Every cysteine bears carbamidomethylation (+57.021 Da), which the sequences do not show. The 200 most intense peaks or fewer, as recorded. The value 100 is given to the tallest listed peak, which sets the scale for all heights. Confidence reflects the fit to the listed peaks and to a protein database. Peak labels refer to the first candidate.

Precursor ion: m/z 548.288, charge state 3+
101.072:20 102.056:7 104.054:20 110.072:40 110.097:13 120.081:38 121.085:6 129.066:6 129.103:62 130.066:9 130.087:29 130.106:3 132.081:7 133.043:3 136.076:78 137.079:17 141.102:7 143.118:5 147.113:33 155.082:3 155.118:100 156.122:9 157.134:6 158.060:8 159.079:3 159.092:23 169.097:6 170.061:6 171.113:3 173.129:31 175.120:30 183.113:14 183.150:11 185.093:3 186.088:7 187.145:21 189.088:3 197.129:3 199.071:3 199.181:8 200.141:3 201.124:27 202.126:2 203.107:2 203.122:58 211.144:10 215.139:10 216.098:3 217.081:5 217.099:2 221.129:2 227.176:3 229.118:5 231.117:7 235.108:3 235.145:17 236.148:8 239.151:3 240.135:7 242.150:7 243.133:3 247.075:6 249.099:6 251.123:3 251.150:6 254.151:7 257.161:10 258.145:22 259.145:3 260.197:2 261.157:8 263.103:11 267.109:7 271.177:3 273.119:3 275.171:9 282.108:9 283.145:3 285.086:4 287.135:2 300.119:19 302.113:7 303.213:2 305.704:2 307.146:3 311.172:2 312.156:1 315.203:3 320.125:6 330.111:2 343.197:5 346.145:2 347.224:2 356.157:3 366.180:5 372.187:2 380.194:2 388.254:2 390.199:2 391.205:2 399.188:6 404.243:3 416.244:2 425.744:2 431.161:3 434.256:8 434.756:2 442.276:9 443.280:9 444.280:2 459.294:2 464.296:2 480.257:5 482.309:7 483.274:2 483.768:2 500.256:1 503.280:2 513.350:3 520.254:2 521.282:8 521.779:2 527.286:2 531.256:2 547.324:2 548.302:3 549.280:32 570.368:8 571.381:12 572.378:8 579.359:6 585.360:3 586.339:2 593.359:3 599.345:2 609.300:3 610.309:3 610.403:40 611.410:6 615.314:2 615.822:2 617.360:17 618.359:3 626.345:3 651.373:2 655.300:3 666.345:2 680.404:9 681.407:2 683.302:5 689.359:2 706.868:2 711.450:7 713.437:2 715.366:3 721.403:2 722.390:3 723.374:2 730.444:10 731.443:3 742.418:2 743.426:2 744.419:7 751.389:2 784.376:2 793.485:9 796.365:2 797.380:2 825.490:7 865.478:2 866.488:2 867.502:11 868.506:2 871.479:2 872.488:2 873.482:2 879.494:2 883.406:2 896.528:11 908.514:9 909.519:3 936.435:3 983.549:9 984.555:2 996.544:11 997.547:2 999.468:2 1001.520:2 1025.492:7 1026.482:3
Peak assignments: y1 (147.113), y2 (275.171), y3 (388.254), y4 (459.294), y6 (617.360), y7 (730.444), y8 (867.502), y8++ (434.256), y9 (996.544), y13++ (706.868), b2 (231.117), b3 (346.145), b9 (1026.482), y1-H2O (129.103), y1-NH3 (130.087), y2-H2O (257.161), y2-NH3 (258.145), y6-H2O (599.345), y8-NH3++ (425.744), a2 (203.122), int ISAA (343.197), int EHI (380.194), Q immonium (101.072), E immonium (102.056), M immonium (104.054), H immonium (110.072), y1-H2O M+1 (130.106), y8++ M+1 (434.756), y6 M+1 (618.359), y7 M+1 (731.443), y8 M+1 (868.506), y9 M+1 (997.547)
ID: VMDTTVEHISAALQK (99%)
PTMs: none | Chemical formula: C70H119N19O24S | Calculated mass: 1641.8396 Da | Matched intensity: 27% | From protein: Multifunctional protein pyr-3 (pyr-3, Q7S8A6) | Protein's organism: Neurospora crassa

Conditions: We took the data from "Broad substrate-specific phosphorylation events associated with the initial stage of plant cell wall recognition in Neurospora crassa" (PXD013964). This one is from Neurospora crassa. Protease used: trypsin. Analysis was carried out on Q Exactive.